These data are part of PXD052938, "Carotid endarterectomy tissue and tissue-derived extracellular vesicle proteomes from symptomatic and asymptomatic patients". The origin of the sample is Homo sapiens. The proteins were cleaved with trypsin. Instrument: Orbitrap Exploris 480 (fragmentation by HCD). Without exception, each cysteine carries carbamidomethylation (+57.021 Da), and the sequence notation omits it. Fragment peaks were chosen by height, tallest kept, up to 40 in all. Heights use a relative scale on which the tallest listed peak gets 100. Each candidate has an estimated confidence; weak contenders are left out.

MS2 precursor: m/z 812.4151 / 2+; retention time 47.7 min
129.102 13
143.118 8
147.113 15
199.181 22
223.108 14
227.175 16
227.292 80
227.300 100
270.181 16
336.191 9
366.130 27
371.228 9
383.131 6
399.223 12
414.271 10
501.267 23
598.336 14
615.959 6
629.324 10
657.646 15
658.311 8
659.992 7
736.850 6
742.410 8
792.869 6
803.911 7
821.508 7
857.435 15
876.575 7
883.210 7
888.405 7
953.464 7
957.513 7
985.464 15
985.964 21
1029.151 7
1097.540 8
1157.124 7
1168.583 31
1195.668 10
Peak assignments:
129.102  a2
147.113  y1
270.181  b3
371.228  a4
399.223  b4
501.267  y5
629.324  y6
742.410  y7
857.435  y8
1168.583  y11
Best match: VGLEGPDVDLQGPEAK
Confidence: 99%
Alternatives: -
Modifications: none
Error: +0.3 ppm
Bond coverage: 8 of 15
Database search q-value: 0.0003
Protein match: Neuroblast differentiation-associated protein AHNAK (AHNAK, Q09666)
Protein positions: 5215-5230
Taxon: Homo sapiens
Measured neutral mass: 1622.816 Da
Residues the ladder does not order: V1-L3, P6-V8, G12-A15